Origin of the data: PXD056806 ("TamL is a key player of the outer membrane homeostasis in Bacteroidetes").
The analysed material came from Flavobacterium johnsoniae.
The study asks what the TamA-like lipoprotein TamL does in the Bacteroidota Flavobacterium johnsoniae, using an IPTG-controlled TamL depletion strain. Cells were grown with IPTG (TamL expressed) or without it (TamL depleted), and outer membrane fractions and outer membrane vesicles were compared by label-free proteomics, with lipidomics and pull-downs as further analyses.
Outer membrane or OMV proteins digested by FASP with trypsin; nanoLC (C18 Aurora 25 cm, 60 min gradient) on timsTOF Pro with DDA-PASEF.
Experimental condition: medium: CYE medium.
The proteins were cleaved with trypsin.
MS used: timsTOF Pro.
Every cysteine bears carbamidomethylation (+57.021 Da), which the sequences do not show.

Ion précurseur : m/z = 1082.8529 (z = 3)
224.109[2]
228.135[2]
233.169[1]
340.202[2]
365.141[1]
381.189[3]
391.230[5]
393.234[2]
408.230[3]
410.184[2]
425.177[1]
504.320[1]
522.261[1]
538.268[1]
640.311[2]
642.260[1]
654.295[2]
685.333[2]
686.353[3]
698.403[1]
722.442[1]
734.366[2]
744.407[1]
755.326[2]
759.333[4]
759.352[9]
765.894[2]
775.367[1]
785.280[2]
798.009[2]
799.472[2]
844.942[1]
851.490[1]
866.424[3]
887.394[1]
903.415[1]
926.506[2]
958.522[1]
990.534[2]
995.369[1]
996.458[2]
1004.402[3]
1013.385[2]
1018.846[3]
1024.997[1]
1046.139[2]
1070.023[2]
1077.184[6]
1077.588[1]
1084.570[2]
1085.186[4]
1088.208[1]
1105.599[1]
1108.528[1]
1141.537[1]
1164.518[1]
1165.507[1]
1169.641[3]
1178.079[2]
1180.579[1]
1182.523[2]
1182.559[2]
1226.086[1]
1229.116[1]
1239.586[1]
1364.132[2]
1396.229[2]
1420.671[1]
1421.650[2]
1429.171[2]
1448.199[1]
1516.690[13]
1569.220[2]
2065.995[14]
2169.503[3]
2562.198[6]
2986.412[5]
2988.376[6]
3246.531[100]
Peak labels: 391.230 is y3 +PFK | 504.320 is y4 +I | 734.366 is y6 +DD | 1516.690 is y12 | 2065.995 is y17 | 1180.579 is y19(2+) +FF | 2562.198 is y21 +SD | 2986.412 is y24 +FNY | 408.230 is b3 +IFF | 522.261 is b4 +N | 685.333 is b5 +Y | 887.394 is b7 +SD | 1024.997 is y17-NH3(2+) | 755.326 is b6-NH3 | 1164.518 is b9-NH3 | 233.169 is a2 | 1077.184 is precursor-NH3(3+) | 3246.531 is precursor
Top hit: IFFNYSDFFPNKPIPYFNTCDDIPFK (0.90)
Modified residues: only the fixed ones | Formula: C158H212N32O41S | Precursor error: +4.9 ppm | Matched intensity: 58% | Bonds covered: 10 of 25 | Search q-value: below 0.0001